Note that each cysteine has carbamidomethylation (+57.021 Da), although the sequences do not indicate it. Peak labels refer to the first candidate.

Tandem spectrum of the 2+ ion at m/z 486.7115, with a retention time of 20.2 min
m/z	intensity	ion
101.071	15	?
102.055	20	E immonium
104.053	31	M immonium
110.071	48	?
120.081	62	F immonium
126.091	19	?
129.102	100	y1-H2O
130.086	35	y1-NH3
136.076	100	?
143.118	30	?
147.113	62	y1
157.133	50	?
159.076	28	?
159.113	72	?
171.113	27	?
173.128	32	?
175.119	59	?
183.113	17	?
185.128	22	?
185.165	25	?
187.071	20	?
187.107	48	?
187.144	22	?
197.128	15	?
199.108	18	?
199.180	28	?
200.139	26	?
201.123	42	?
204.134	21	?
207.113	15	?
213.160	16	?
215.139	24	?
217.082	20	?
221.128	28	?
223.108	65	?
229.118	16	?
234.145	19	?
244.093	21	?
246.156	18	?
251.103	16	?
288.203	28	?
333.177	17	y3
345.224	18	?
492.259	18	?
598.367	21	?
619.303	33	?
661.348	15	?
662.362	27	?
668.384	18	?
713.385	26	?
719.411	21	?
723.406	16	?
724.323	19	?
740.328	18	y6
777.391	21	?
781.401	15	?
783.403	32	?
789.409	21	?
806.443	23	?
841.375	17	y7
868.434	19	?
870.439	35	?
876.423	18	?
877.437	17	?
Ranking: {"MTEFMADK": 0.90}
Mods: none | Molecular formula: C41H65N9O14S2 | Precursor mass error: -0.8 ppm | Matched intensity: 19% | Bond coverage: 4 of 7 | Residues whose order the peaks leave open: E3-M5, A6-D7

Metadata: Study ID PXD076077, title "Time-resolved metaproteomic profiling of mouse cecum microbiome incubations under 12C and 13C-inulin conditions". Enzymatic digestion was performed using trypsin. Instrument = Orbitrap Fusion; fragmentation = HCD.